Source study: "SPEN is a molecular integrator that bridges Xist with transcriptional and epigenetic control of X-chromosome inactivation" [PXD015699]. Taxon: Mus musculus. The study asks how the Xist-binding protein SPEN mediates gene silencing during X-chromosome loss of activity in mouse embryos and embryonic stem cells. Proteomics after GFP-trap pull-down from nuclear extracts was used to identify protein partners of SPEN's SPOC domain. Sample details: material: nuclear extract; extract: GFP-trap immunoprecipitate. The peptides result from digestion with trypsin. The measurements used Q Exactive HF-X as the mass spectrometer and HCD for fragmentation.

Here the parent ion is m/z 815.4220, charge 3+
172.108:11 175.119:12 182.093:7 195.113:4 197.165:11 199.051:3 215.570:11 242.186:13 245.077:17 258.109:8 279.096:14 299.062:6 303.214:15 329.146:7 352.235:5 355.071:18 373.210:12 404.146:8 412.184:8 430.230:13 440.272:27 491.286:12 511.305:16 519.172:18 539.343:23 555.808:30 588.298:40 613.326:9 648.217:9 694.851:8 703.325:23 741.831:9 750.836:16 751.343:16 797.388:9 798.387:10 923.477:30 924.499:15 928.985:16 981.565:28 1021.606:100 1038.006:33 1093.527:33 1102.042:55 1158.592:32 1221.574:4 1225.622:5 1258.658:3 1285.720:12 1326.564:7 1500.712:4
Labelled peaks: 373.210 (y3+); 430.230 (y4+); 588.298 (y6+); 703.325 (y7+); 1221.574 (y11+); 923.477 (y17++); 1038.006 (y19++); 1102.042 (y20++); 1158.592 (y21++); 242.186 (b2+); 928.985 (b16++); 1093.527 (y20-NH3++); 352.235 (b3-H2O+)
Plausible peptides: {"KIQNDAGVRIQFKQDDGTGPEK": 0.90}
Bond coverage: 9 of 21; Protein's organism: Mus musculus; Measured neutral mass: 2443.244 Da; Order not shown by the fragments: N4-D5, A6-Q11, F12-D15, G17-T18, P20-K22